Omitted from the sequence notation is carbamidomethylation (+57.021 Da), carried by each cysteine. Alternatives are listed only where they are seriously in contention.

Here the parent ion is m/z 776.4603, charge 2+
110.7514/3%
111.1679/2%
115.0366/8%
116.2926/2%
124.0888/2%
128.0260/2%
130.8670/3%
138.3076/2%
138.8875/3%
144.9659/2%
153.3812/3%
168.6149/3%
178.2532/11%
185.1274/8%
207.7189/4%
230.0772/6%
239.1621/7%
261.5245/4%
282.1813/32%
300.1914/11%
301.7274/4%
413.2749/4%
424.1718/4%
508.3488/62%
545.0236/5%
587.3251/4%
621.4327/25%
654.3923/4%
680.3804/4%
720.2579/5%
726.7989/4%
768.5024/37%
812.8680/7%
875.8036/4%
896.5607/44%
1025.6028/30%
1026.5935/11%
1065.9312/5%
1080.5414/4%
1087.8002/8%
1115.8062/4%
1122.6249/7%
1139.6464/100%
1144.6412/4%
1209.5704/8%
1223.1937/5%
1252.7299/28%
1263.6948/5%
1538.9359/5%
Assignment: VSLLNEQFLPLIR(+10) 99%
Modified residues: a heavy SILAC label on R13; Formula: C66[13C]6H120N14[15N]4O19; Calculated mass: 1550.9060 Da; Explained intensity: 70%; Protein match: HEAT repeat-containing protein 1 (HEATR1, Q9H583); Species: Homo sapiens; Measured neutral mass: 1550.906 Da; Stretches of unproven order: V1-L3, P10-I12
Fragment matches:
| m/z | ion |
|---|---|
| 185.1274 | y(1) |
| 508.3488 | y(4) |
| 621.4327 | y(5) |
| 768.5024 | y(6) |
| 896.5607 | y(7) |
| 1025.6028 | y(8) |
| 1139.6464 | y(9) |
| 1252.7299 | y(10) |
| 300.1914 | b(3) |
| 413.2749 | b(4) |
| 1122.6249 | y(9)-17 |
| 282.1813 | b(3)-18 |

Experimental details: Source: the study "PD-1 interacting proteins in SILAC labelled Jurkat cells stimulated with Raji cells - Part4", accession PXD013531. The biological source of the sample is Homo sapiens. Recorded for this sample: strain: Jurkat T cells with heavy-labelled Raji B cells; material: PD-1-OST affinity-purified complexes from cell lysate; extract: Strep-Tactin affinity purification. Digest: trypsin. Mass spectrometer: Orbitrap Fusion Lumos. Note that fragments of known charge are reported as if singly charged.